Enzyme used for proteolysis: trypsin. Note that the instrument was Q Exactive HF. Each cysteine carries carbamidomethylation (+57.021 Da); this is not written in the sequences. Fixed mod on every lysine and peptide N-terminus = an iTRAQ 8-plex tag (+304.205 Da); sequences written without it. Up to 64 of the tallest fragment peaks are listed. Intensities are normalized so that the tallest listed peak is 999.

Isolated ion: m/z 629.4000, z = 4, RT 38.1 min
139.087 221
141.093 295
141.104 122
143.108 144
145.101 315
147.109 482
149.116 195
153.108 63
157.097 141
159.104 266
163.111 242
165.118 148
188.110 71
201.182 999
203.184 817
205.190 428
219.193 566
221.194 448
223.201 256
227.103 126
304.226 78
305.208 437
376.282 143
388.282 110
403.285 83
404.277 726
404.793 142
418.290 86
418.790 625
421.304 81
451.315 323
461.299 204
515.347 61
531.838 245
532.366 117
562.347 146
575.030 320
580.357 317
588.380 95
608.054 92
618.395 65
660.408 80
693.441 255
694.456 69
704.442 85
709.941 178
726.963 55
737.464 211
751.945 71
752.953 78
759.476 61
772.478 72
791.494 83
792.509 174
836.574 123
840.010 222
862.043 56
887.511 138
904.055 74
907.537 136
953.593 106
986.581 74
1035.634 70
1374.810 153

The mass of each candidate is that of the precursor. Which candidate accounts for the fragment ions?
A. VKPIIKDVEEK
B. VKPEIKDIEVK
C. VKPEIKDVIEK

Select C (VKPEIKDVIEK). How many b and y ions match? 8 for A, 14 for B and 16 for C.

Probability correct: 99%
Assignments:
305.208  tag ion
376.282  a1
404.277  b1
418.790  b2++
451.315  y1
531.838  b4++
562.347  y2-H2O
575.030  b7+++
580.357  y2
588.380  b5++
608.054  b8+++
693.441  y3
704.442  y10+++
726.963  y7++
772.478  internal-KPEI
792.509  y4
836.574  b2
840.010  y9++
862.043  b7++
887.511  internal-PEIKD
907.537  y5
986.581  internal-PEIKDV